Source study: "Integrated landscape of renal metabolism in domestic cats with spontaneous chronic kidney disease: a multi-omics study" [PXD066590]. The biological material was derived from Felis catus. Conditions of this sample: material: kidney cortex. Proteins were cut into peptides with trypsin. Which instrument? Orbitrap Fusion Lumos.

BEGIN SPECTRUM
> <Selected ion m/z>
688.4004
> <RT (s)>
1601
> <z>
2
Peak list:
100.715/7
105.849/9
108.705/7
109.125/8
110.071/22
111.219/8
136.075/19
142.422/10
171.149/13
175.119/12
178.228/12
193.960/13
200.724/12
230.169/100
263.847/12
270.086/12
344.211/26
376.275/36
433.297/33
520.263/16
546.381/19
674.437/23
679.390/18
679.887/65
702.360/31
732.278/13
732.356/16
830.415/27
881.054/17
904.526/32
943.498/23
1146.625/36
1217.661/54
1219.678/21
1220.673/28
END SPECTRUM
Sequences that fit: {"(+229.16)-NQTEQLGK(+229.16)": "99%"}
Chemical formula: C53[13C]8H104N14[15N]2O19; Monoisotopic mass: 1374.7873 Da; Matched intensity: 53%; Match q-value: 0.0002; Order taken from the database: T3-E4
Annotation: 230.17 intact tag, 344.21 b1, 376.28 y1, 433.30 y2, 546.38 y3, 674.44 y4, 679.39 precursor-H2O++, 679.89 precursor-NH3++, 702.36 b4, 830.42 b5, 904.53 y6, 943.50 b6